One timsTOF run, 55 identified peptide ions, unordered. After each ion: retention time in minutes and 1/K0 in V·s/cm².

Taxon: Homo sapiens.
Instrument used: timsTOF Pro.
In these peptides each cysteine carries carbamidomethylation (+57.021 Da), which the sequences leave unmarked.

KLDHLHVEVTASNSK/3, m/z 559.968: 25.0 min, 1/K0 0.870
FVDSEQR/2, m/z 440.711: 15.2 min, 1/K0 0.794
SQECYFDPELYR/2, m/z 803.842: 60.4 min, 1/K0 1.056
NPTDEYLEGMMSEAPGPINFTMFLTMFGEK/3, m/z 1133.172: 114.3 min, 1/K0 1.131
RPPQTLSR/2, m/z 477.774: 9.1 min, 1/K0 0.813
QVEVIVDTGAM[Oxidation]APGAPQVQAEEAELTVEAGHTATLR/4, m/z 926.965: 78.1 min, 1/K0 1.152
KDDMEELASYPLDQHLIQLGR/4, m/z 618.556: 76.9 min, 1/K0 0.877
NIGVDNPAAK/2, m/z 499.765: 27.5 min, 1/K0 0.843
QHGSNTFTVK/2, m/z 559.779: 12.9 min, 1/K0 0.876
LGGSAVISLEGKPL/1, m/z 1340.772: 64.5 min, 1/K0 0.840
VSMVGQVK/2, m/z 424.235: 26.1 min, 1/K0 0.771
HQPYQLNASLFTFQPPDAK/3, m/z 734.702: 73.4 min, 1/K0 1.007
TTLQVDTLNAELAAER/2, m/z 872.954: 63.6 min, 1/K0 1.104
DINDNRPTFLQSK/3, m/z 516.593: 41.6 min, 1/K0 0.780
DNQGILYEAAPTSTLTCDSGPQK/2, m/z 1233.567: 64.0 min, 1/K0 1.293
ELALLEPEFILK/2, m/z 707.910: 94.5 min, 1/K0 1.019
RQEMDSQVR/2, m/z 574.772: 6.4 min, 1/K0 0.880
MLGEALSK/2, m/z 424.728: 32.7 min, 1/K0 0.786
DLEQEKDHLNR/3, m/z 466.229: 22.3 min, 1/K0 0.775
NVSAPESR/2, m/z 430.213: 11.5 min, 1/K0 0.765
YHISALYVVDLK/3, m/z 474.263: 65.1 min, 1/K0 0.783
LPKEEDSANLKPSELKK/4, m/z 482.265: 28.5 min, 1/K0 0.776
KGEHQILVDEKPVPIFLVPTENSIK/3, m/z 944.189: 69.9 min, 1/K0 1.047
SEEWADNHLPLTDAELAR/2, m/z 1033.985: 63.3 min, 1/K0 1.197
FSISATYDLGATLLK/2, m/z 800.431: 88.4 min, 1/K0 1.069
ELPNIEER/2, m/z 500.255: 37.4 min, 1/K0 0.844
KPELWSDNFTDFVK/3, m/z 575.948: 72.0 min, 1/K0 0.837
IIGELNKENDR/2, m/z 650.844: 24.7 min, 1/K0 0.959
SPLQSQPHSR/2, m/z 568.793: 7.8 min, 1/K0 0.881
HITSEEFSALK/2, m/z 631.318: 37.0 min, 1/K0 0.944
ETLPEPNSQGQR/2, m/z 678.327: 27.5 min, 1/K0 0.960
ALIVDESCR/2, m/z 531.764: 34.1 min, 1/K0 0.874
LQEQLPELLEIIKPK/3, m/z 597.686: 85.8 min, 1/K0 0.896
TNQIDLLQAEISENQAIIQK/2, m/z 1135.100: 81.5 min, 1/K0 1.257
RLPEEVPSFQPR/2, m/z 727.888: 46.9 min, 1/K0 1.004
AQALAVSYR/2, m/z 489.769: 33.4 min, 1/K0 0.845
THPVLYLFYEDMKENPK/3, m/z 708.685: 65.6 min, 1/K0 0.997
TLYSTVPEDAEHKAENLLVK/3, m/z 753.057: 62.1 min, 1/K0 1.017
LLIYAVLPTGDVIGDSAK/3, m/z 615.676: 90.6 min, 1/K0 0.907
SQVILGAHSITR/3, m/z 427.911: 34.3 min, 1/K0 0.791
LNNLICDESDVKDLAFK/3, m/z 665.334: 66.4 min, 1/K0 0.910
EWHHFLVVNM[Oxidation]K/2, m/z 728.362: 39.8 min, 1/K0 1.018
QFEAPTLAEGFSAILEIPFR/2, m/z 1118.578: 110.4 min, 1/K0 1.244
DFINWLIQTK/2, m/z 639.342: 93.9 min, 1/K0 0.936
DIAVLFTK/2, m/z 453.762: 63.8 min, 1/K0 0.801
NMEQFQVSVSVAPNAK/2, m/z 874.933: 58.3 min, 1/K0 1.093
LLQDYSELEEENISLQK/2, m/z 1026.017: 67.6 min, 1/K0 1.187
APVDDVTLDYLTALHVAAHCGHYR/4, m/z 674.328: 73.3 min, 1/K0 0.925
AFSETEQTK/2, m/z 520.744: 16.0 min, 1/K0 0.842
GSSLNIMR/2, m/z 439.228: 34.1 min, 1/K0 0.792
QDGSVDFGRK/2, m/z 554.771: 18.6 min, 1/K0 0.877
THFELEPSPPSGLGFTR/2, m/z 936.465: 64.0 min, 1/K0 1.131
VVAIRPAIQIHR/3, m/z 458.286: 38.7 min, 1/K0 0.778
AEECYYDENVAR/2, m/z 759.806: 34.1 min, 1/K0 1.002
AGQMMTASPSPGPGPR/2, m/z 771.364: 33.8 min, 1/K0 1.022